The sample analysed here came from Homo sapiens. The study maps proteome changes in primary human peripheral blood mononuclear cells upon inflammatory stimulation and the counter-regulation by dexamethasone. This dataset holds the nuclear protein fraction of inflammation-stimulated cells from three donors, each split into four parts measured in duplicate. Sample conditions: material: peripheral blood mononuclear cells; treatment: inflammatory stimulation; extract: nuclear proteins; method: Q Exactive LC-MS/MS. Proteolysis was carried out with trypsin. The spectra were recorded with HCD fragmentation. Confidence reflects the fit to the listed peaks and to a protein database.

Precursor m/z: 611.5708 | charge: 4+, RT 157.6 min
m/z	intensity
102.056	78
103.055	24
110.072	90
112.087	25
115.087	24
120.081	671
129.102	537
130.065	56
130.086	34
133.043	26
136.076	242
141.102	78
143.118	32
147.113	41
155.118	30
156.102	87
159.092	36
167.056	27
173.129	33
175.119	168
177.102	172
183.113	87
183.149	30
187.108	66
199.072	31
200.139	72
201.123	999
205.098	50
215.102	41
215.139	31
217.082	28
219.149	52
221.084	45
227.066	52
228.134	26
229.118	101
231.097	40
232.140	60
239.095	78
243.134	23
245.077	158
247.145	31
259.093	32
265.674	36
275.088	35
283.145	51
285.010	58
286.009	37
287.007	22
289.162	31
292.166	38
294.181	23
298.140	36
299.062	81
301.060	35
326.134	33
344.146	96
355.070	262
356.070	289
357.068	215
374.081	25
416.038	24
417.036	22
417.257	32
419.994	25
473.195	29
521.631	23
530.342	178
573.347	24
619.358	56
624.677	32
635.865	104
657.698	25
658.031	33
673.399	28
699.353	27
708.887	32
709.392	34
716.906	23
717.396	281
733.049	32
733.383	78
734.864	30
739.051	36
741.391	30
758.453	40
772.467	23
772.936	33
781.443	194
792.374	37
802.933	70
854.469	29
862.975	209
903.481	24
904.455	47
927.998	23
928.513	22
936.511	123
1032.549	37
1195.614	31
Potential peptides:
1) DIEDVFYKYGAIRDIDLKNR | firm, 98%
Mods: none; Monoisotopic mass: 2442.2543 Da; Taxon: Homo sapiens; Measured neutral mass: 2442.254 Da; Residues the ladder does not order: D1-I2, E3-D4, G10-D14, I15-D16
Matched peaks: imm E = 102.06 | imm R-NH3 = 112.09 | imm F = 120.08 | imm Y = 136.08 | y(1) = 175.12 | internal DV-CO = 187.11 | a(2) = 201.12 | internal DV = 215.10 | internal IE-CO = 215.14 | internal ED-CO = 217.08 | internal VF-CO = 219.15 | internal ED-H2O = 227.07 | b(2) = 229.12 | internal IE = 243.13 | internal ED = 245.08 | internal VF = 247.15 | y(4)++ = 265.67 | y(2) = 289.16 | internal YK = 292.17 | internal EDV-H2O = 326.13 | internal EDV = 344.15 | y(3) = 417.26 | y(4) = 530.34 | y(15)+++ = 624.68 | y(11)++ = 635.87 | y(16)+++ = 657.70 | y(16)+++ isotope = 658.03 | y(12)-NH3++ = 708.89 | y(12)-NH3++ isotope = 709.39 | y(12)++ = 717.40 | y(18)+++ = 739.05 | y(6) = 758.45 | y(13)-NH3++ = 772.94 | y(13)++ = 781.44 | y(14)-NH3++ = 854.47 | y(14)++ = 862.98 | y(15)-NH3++ = 928.00 | y(15)++ = 936.51